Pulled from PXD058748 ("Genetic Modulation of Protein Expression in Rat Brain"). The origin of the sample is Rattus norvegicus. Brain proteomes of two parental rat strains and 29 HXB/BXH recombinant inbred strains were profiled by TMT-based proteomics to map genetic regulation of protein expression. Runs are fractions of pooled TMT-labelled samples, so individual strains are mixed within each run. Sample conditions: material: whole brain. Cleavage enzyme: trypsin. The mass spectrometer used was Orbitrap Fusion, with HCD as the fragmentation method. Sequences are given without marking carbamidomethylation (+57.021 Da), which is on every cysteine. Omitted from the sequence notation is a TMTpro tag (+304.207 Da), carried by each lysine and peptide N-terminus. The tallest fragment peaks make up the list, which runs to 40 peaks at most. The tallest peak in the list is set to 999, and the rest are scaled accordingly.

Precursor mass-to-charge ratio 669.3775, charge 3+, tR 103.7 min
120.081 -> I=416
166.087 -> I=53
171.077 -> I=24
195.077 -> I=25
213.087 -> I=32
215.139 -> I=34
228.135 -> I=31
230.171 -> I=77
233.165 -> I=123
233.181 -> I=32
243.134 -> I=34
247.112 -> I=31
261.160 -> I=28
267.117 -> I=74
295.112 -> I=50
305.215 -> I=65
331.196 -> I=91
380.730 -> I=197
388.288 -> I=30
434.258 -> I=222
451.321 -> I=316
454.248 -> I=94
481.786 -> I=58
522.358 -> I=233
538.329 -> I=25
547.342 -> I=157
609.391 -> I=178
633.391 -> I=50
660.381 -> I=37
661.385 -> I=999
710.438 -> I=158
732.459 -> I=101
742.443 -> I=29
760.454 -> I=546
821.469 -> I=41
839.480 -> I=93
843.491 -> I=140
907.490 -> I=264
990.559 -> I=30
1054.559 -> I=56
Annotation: 451.321 (y1), 522.358 (y2), 609.391 (y3), 710.438 (y4), 839.480 (y5), 434.258 (b1), 547.342 (b2), 661.385 (b3), 760.454 (b4), 907.490 (b5), 1054.559 (b6), 821.469 (y5-H2O), 742.443 (b4-H2O), 843.491 (b5-CH4SO), 990.559 (b6-CH4SO), 633.391 (a3), 732.459 (a4), 215.139 (internal IE-CO), 228.135 (internal LN), 233.165 (internal FI-CO), 243.134 (internal IE), 247.112 (internal VM[Oxidation]), 261.160 (internal FI), 267.117 (internal M[Oxidation]F-CO), 295.112 (internal M[Oxidation]F), 120.081 (imm F), 305.215 (tag ion)
Top hit: ELNVM[Oxidation]FIETSAK (99%)
Modifications: oxidation on M5; Precursor mass error: +2.8 ppm; Share of listed intensity explained: 85%; Backbone bonds with an ion: 11 of 11; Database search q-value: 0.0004; Residues the ladder does not order: none